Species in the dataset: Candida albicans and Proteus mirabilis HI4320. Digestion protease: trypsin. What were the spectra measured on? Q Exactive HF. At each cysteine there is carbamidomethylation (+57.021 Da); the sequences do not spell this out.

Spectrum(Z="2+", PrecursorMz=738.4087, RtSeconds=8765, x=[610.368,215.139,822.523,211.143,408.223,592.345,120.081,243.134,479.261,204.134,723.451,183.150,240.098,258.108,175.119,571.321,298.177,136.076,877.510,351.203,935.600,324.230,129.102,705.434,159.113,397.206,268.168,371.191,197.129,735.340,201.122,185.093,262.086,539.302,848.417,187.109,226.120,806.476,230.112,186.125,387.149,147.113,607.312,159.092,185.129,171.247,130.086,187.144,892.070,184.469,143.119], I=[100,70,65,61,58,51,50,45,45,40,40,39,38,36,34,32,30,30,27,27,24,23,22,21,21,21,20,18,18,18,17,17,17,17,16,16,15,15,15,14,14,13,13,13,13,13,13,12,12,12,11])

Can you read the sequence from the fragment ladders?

The uncharged mass of the precursor at m/z 738.4087 (2+) is 1474.803 Da.

The y ions, taken from the C-terminus, build up from water plus a proton (19.018):
y1 147.113: +128.095 = K
y2 204.134: +57.021 = G
y3 351.203: +147.069 = F
y4 408.223: +57.020 = G
y5 479.261: +71.038 = A
y6 592.345: +113.084 = L/I
y7 705.434: +113.089 = L/I
y8 806.476: +101.042 = T
y9 877.510: +71.034 = A
From the last y ion to the whole peptide (MH+): 598.30 = a gap, left open

Beginning at a proton (1.007), read the b ions from the N-terminus:
b2 243.134: +242.127 = a gap, perhaps E + L/I, or K + N
b3 371.191: +128.057 = Q

Joining the ladders at b 371.191 and y 877.510: 228.12 = a gap, perhaps D + L/I, or E + V

Putting the steps together: [242.127 Da]Q[228.12 Da]ATLLAGFGK. This is not a full sequence. L is written for L/I.

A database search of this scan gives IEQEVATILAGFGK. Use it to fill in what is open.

Gap 242.127 -> IE (242.127)
Gap 228.12 -> EV (228.111)
The whole peptide comes to 1474.803 Da, against 1474.803 measured.

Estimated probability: 99%
Interpreted peaks: 147.11 = y1; 204.13 = y2; 351.20 = y3; 408.22 = y4; 479.26 = y5; 592.35 = y6; 705.43 = y7; 806.48 = y8; 877.51 = y9; 243.13 = b2; 371.19 = b3; 129.10 = y1-H2O; 130.09 = y1-NH3; 186.13 = y2-H2O; 187.11 = y2-NH3; 215.14 = a2; 387.15 = internal EQE; 120.08 = Imm-F
Probable second peptide in the scan: IESPLIVLPPIQR/2 at m/z 737.95, with 175.12 = y1; 610.37 = y5; 723.45 = y6; 822.52 = y7; 935.60 = y8